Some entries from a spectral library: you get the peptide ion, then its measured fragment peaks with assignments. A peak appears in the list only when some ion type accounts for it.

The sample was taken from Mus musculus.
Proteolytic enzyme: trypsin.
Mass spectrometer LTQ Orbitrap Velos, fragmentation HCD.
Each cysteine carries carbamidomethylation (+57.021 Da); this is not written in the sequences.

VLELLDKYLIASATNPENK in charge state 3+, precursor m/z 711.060
185.16 | 100 = a2
213.16 | 64 = b2
244.13 | 21 = y4 2+
323.14 | 7 = int. NPE-H2O
341.14 | 11 = int. NPE
342.20 | 44 = b3
356.22 | 18 = int. LEL
357.22 | 12 = int. LDK
407.20 | 7 = int. DKY
427.29 | 6 = a4
455.29 | 21 = b4
470.30 | 6 = int. LLDK
520.28 | 15 = int. LDKY
683.40 | 9 = b6
811.49 | 10 = b7
860.41 | 33 = y8
914.42 | 12 = y9-NH3
931.45 | 42 = y9
956.53 | 14 = b8-H2O
974.55 | 40 = b8
1027.50 | 6 = y10-NH3
1044.53 | 17 = y10
1087.64 | 24 = b9
1157.61 | 9 = y11
Match probability: 99%

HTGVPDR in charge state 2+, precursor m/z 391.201
70.07 | 11 = imm P
72.08 | 4 = imm V
110.07 | 100 = imm H
111.07 | 4 = imm H isotope
158.09 | 3 = y1-NH3
175.12 | 33 = y1
211.12 | 4 = a2
239.11 | 8 = b2
273.12 | 3 = y2-NH3
370.17 | 19 = y3-NH3
382.20 | 7 = prec-H2O 2+
387.19 | 7 = y3
543.29 | 9 = y5
644.33 | 7 = y6
Match probability: 85%